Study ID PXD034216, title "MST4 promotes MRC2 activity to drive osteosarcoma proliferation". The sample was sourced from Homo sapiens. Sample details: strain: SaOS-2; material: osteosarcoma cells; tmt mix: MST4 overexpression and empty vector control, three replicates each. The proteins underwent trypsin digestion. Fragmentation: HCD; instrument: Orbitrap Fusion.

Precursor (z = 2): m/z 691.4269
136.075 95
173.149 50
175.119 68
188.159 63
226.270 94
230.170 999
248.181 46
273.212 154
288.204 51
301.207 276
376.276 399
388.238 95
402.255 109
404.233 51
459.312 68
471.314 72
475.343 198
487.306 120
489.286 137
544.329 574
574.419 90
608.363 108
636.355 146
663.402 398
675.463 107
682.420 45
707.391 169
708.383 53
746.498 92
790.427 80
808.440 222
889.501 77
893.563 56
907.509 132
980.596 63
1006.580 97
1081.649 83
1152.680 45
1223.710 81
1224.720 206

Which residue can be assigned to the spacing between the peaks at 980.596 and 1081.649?
Observed 101.053, residue mass 101.048, matched to threonine (T).

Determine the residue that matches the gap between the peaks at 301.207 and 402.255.
The two peaks differ by 101.048; this matches threonine (T), residue mass 101.048.

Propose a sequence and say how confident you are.
[+229.1629]-ATSFATVVK[+229.1629], 99%

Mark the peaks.
* 376.276 = y(1)
* 475.343 = y(2)
* 574.419 = y(3)
* 675.463 = y(4)
* 746.498 = y(5)
* 893.563 = y(6)
* 980.596 = y(7)
* 1081.649 = y(8)
* 301.207 = b(1)
* 402.255 = b(2)
* 489.286 = b(3)
* 636.355 = b(4)
* 707.391 = b(5)
* 808.440 = b(6)
* 907.509 = b(7)
* 1006.580 = b(8)
* 790.427 = b(6)-H2O
* 889.501 = b(7)-H2O
* 273.212 = a(1)
* 608.363 = a(4)
* 682.420 = p-H2O++
* 230.170 = whole tag

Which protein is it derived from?
Microtubule-actin cross-linking factor 1, isoforms 1/2/3/4/5 (MACF1, Q9UPN3), residues 3670 to 3678.